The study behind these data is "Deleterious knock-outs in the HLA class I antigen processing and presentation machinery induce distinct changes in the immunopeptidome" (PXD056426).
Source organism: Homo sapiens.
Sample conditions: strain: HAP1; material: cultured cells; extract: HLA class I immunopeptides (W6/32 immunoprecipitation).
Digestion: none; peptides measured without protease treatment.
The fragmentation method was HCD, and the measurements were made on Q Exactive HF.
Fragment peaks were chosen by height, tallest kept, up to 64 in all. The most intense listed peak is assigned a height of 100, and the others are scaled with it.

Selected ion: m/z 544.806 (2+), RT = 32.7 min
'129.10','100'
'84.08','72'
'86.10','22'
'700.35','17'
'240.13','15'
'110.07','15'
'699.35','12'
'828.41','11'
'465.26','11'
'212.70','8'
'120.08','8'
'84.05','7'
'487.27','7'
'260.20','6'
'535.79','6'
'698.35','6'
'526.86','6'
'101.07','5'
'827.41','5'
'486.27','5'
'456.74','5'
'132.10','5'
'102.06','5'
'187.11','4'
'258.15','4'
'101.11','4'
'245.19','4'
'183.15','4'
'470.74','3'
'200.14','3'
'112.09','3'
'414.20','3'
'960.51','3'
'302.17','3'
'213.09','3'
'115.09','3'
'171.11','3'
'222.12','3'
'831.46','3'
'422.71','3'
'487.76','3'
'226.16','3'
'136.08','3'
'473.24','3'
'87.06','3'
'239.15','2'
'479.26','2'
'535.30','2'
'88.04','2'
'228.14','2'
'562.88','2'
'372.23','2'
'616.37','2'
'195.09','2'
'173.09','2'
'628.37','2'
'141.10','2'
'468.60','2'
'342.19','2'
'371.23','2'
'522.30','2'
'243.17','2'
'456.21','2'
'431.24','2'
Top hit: KETNKENLL
Posterior probability: 0.99
Modified residues: none | Chemical formula: C46H81N13O17 | Share of listed intensity explained: 38% | Cleavages seen: 5 of 8 | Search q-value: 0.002 | From protein: Cytoskeleton-associated protein 2-like (CKAP2L, Q8IYA6) | Residues the ladder does not order: T3-N4, K5-N7
Peak identities:
m/z 84.08: imm K-17
m/z 86.10: imm L/I
m/z 240.13: b2-18
m/z 84.05: imm E-18
m/z 535.79: p-18(2+)
m/z 827.41: b7-17
m/z 132.10: y1
m/z 102.06: imm E
m/z 258.15: b2
m/z 101.11: a1
m/z 245.19: y2
m/z 470.74: b8-17(2+)
m/z 414.20: b7-17(2+)
m/z 960.51: y8
m/z 831.46: y7
m/z 422.71: b7(2+)
m/z 473.24: b4
m/z 87.06: imm N
m/z 479.26: b8(2+)
m/z 616.37: y5
m/z 456.21: b4-17